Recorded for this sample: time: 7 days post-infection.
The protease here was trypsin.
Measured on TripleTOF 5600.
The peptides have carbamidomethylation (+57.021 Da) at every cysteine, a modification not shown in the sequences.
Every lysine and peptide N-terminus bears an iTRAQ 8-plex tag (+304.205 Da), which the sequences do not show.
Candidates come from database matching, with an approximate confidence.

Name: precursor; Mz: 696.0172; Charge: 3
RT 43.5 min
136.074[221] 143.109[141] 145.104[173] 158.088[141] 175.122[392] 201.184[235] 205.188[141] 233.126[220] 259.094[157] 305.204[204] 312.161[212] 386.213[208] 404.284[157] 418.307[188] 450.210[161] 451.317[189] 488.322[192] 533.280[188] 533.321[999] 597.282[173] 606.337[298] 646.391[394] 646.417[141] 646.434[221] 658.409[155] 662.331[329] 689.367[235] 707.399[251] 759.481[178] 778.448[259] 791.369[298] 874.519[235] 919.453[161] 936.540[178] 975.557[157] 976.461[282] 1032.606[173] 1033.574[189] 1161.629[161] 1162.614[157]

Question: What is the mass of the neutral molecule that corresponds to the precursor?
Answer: 2085.030 Da, where the mass equals 3 times (m/z − 1.00728).

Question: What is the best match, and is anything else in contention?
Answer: LDILDTAGQEEFGAM[Oxidation]R (99%)

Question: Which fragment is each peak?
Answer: y1 (175.122) | y4-CH4SO (386.213) | y4 (450.210) | y5-CH4SO (533.280) | b2 (533.321) | y5 (597.282) | b3 (646.417) | b4 (759.481) | y7-CH4SO (791.369) | b5 (874.519) | b6 (975.557)

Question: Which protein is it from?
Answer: RAS related (RRAS, A0ABI7ZNF5), residues 79 to 94; number of other genes with the same peptide: 1.

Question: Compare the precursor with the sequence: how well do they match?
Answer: Theoretical m/z = 696.0191, thus error = -2.8 ppm.

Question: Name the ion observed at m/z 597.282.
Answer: Ion y5 is the peak at m/z 597.282: the last 5 residues (FGAMR), charge 1+.

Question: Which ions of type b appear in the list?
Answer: b2, b3, b4, b5 and b6.